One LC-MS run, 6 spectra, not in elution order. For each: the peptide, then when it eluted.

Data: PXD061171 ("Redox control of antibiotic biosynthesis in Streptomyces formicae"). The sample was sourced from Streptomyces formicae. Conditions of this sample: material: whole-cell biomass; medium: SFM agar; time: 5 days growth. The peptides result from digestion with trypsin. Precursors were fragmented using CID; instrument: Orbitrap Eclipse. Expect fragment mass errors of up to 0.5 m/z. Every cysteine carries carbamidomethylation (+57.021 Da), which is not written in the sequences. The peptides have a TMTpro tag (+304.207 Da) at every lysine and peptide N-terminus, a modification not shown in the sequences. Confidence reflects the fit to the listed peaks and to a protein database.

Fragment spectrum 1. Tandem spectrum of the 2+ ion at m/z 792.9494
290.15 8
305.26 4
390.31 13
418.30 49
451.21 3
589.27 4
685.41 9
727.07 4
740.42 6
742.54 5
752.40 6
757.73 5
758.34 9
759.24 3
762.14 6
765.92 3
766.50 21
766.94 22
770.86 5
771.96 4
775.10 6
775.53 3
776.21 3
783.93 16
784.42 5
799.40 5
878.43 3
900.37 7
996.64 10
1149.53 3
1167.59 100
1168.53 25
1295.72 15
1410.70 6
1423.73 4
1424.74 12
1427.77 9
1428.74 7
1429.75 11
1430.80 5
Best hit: LPGLTPLPSDDR - 0.99
Annotated peaks:
mz,ion
290.15,y2+
390.31,a1+
418.30,b1+
589.27,y5+
685.41,b4+
783.93,precursor-H2O++
799.40,y7+
900.37,y8+
996.64,b7+
1149.53,y11-H2O+
1167.59,y11+
1168.53,y11+ isotope
1295.72,b10+
1410.70,b11+
Recorded at 77.1 min

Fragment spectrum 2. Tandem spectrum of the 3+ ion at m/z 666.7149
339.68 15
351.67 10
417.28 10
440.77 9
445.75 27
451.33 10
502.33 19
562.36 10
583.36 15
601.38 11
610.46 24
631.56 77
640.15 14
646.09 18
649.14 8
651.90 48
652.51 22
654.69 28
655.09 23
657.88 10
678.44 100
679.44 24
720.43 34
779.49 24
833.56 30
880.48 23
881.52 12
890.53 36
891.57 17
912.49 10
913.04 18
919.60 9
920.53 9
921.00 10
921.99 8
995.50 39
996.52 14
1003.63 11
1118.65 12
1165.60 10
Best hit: GSLTGLGLDTTPGHLVR - 0.99
Annotated peaks:
mz,ion
339.68,y6++
440.77,y8++
502.33,b8++
562.36,b3+
583.36,y11++
601.38,b10-H2O++
610.46,b10++
640.15,y12++
651.90,b11-H2O++
678.44,y6+
679.44,y6+ isotope
720.43,b5+
779.49,y7+
833.56,b6+
880.48,y8+
881.52,y8+ isotope
890.53,b7+
891.57,b7+ isotope
912.49,b16++
995.50,y9+
996.52,y9+ isotope
1003.63,b8+
1118.65,b9+
1165.60,y11+
Recorded at 72.3 min

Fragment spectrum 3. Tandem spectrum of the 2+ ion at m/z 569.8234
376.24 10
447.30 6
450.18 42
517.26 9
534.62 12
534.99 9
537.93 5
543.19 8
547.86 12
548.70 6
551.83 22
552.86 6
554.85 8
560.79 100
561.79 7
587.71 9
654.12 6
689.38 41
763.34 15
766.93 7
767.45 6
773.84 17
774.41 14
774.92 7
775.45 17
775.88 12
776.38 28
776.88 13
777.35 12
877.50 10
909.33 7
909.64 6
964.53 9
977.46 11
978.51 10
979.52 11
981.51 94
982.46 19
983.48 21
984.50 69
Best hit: AALESTSR - 0.99
Annotated peaks:
mz,ion
376.24,b1+
447.30,b2+
450.18,y4+
560.79,precursor-H2O++
689.38,b4+
763.34,y7+
776.38,b5+
877.50,b6+
964.53,b7+
Recorded at 40.3 min

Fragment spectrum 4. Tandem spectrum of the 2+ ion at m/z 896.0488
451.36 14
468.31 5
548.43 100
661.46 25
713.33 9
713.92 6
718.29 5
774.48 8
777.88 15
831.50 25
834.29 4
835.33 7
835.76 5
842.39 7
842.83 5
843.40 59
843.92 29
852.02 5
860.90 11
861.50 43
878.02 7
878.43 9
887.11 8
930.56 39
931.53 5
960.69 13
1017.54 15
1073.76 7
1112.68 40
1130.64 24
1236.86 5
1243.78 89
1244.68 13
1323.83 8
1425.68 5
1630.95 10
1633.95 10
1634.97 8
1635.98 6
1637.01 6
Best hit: YSYLVSLLPK - 0.99
Annotated peaks:
mz,ion
451.36,y1+
468.31,b1+
548.43,y2+
661.46,y3+
718.29,b3+
774.48,y4+
831.50,b4+
861.50,y5+
887.11,precursor-H2O++
930.56,b5+
931.53,b5+ isotope
960.69,y6+
1017.54,b6+
1073.76,y7+
1112.68,b7-H2O+
1130.64,b7+
1236.86,y8+
1243.78,b8+
1244.68,b8+ isotope
1323.83,y9+
Recorded at 99.2 min

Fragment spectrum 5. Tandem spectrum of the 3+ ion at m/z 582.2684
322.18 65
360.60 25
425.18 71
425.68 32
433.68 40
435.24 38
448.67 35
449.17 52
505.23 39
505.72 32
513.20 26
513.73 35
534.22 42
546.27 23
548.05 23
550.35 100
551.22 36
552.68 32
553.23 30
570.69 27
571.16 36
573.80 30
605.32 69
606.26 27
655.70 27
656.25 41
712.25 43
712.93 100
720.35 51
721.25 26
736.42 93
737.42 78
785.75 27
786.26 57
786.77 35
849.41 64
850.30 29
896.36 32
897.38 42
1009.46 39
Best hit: NDADECWDLFR - 0.99
Annotated peaks:
mz,ion
322.18,y2+
360.60,b4++ or y5-NH3++
425.18,b5++
435.24,y3+
449.17,y6++
505.23,b6++
513.73,y7++
534.22,b2+
550.35,y4+
551.22,y4+ isotope
571.16,y8++
605.32,b3+
656.25,b8++
712.25,b9++
720.35,b4+
721.25,b4+ isotope
736.42,y5+
786.26,b10++
849.41,b5+
850.30,b5+ isotope
896.36,y6+
1009.46,b6+
Recorded at 79.4 min

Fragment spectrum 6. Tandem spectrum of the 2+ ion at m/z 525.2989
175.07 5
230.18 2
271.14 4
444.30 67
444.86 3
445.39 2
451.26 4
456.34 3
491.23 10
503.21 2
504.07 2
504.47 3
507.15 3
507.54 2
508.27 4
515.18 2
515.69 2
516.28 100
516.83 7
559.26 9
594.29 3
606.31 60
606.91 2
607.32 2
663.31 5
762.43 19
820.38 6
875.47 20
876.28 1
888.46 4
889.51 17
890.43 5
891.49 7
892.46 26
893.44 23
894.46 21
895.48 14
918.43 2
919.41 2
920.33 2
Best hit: GEDGVLR - 0.99
Annotated peaks:
mz,ion
175.07,y1+
444.30,y4+
491.23,b2+
516.28,precursor-H2O++
559.26,y5+
606.31,b3+
663.31,b4+
762.43,b5+
875.47,b6+
876.28,b6+ isotope
Recorded at 43.4 min